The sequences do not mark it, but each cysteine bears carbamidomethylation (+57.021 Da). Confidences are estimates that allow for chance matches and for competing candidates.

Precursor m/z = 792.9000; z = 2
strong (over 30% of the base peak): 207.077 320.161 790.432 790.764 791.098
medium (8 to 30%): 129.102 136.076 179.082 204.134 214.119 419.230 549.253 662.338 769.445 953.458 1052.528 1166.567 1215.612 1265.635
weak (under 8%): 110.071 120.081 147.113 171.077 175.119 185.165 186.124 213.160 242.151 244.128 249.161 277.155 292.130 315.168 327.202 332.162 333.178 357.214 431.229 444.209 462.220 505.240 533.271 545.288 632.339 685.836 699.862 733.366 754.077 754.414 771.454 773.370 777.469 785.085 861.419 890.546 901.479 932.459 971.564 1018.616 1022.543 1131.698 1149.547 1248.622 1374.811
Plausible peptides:
- (carb)-YIVNVYQISEEGK (90%)
Chemical formula: C71H109N17O24
Monoisotopic mass: 1583.7831 Da
Error: +1.5 ppm
Share of listed intensity explained: 47%
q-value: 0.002
Protein match: Fibronectin (Fn1, P11276)
Position in protein: 785-797
Organism: Mus musculus
Order not shown by the fragments: Y6-Q7
Peak annotations:
y1 +K 147.11
y2 +G 204.13
y3 +E 333.18
y4 +E 462.22
y5 +S 549.25
y6 +I 662.34
y8 +YQ 953.46
y9 +V 1052.53
y10 +N 1166.57
y11 +V 1265.64
b1 +(carb)-Y 207.08
b2 +I 320.16
b3 +V 419.23
b4 +N 533.27
b5 +V 632.34
y1-H2O 129.10
y2-H2O 186.12
y3-H2O 315.17
y4-H2O 444.21
y7-NH3 773.37
y10-NH3 1149.55
y11-NH3 1248.62
a1 179.08
int(IV-CO) 185.17
int(IV) 213.16
int(VN) 214.12
int(QI) 242.15
int(YQ) 292.13
int(IVN) 327.20
int(NVYQ) 505.24
imm Y 136.08

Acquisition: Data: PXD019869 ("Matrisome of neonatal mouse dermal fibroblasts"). The sample derives from Mus musculus. Sample details: material: extracellular matrix deposited by neonatal dermal fibroblasts; genotype: wild type; extract: decellularized matrix, urea solubilized, deglycosylated, Lys-C/trypsin digest. The digestion used trypsin. Data acquired on LTQ Orbitrap Velos.